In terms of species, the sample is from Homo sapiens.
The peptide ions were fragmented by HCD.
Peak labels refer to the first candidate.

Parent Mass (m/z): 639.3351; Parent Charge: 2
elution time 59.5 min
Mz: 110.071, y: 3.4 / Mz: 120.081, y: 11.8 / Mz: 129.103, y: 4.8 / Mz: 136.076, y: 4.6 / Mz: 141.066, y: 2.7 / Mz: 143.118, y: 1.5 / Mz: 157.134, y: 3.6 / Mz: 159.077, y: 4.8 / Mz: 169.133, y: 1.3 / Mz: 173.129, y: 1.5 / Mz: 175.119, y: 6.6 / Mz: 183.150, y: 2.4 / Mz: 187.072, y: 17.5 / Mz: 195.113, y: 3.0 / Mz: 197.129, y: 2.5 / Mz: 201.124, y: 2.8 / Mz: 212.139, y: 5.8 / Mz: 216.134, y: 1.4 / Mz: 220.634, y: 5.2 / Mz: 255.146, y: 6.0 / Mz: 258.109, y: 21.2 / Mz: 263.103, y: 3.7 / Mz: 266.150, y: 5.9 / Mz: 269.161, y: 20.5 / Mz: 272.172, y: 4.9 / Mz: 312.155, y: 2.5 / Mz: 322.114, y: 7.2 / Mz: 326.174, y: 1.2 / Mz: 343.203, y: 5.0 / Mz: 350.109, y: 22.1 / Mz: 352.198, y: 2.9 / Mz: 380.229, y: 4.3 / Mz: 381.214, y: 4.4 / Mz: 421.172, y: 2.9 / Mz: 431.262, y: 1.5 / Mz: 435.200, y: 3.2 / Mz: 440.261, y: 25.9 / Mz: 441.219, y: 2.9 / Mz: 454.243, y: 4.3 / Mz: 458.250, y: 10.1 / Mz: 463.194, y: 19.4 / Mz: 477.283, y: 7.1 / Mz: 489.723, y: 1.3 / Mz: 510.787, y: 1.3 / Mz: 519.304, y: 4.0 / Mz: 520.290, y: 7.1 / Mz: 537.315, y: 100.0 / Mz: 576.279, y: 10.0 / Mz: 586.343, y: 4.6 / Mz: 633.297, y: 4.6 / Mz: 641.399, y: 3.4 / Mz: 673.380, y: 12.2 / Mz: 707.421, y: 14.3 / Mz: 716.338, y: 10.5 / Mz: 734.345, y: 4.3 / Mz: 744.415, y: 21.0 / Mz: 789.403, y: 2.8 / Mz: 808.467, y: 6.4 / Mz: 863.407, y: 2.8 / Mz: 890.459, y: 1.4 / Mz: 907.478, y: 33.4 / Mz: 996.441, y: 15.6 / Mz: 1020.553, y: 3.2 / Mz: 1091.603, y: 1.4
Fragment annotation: y1 175.119, y3 458.250, y4 586.343, y5 673.380, y6 744.415, y7 907.478, y7(2+) 454.243, y8 1020.553, y8(2+) 510.787, y9 1091.603, b2 187.072, b3 258.109, y7-NH3 890.459, a2 159.077, immonium Y 136.076
Candidates: {"GEAIYASKPWR": 0.95}
Mods: none | Calculated mass: 1276.6564 Da | Matched intensity: 27% | Cleavages seen: 8 of 10 | Protein match: Tissue alpha-L-fucosidase (FUCA1, P04066) | Position in protein: 366-376 | Precursor neutral mass: 1276.656 Da